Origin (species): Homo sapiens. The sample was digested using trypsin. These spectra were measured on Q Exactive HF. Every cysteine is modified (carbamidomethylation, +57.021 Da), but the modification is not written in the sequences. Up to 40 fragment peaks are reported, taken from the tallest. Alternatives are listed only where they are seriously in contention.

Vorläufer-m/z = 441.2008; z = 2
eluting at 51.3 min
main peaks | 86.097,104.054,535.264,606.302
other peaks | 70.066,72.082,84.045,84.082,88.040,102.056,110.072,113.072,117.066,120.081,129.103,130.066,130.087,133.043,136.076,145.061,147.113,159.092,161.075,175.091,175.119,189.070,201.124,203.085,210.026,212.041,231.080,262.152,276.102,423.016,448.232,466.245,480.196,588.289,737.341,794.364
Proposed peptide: SGMASWSR
How sure: 99%
Could also be: -
Mods: none
Molecular formula: C36H56N12O12S
Calculated mass: 880.3861 Da
Error: +1.0 ppm
Intensity explained: 61%
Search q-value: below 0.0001
Protein match: Steryl-sulfatase (STS, P08842)
Protein positions: 91-98
Taxon: Homo sapiens
Neutral mass: 880.387 Da
Order taken from the database: none
Identified fragments: y1 = 175.119, y2 = 262.152, y3 = 448.232, y4 = 535.264, y5 = 606.302, y6 = 737.341, y7 = 794.364, b2 = 145.061, b3 = 276.102, y5-H2O = 588.289, a2 = 117.066, int(GM-CO) = 161.075, int(MA-CO) = 175.091, int(GM) = 189.070, int(MA) = 203.085, imm(M) = 104.054, imm(W) = 159.092